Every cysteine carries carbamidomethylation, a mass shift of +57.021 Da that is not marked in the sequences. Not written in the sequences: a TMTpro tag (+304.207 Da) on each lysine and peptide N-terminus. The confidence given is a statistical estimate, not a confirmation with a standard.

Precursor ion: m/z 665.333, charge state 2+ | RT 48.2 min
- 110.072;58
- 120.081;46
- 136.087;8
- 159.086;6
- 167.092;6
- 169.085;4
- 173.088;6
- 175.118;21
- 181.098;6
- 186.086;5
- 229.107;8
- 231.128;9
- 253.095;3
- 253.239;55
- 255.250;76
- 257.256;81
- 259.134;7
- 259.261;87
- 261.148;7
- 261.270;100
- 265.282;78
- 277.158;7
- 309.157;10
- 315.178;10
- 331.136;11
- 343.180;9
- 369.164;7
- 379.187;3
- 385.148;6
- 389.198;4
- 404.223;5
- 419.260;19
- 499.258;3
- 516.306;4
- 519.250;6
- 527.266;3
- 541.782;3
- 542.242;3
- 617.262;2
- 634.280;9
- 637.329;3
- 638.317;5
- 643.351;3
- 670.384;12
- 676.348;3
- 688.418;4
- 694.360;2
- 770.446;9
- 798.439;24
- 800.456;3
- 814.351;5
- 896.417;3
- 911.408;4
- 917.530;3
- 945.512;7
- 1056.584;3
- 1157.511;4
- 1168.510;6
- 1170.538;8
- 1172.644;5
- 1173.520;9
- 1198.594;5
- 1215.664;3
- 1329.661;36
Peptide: GGPPGQFHDN
Estimated confidence: possible
Alternative assignments: none close
Measured neutral mass: 1328.651 Da
Peaks accounted for: y3 = 385.148, y7 = 814.351, y8 = 911.408, b2 = 419.260, b3 = 516.306, b5 = 670.384, b6 = 798.439, b7 = 945.512, b8^2 = 541.782, a6 = 770.446, immonium H = 110.072, immonium F = 120.081

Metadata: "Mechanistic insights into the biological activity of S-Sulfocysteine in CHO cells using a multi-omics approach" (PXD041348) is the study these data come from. Sample source (organism): Cricetulus griseus. Sample details: run type: fraction series; strain: CHO-K1 GS; material: cells; extract: tryptic peptides, high pH reversed-phase fraction; fraction: fraction 1. The protein sample was treated with trypsin for digestion. The mass spectrometer used for acquisition was timsTOF Pro.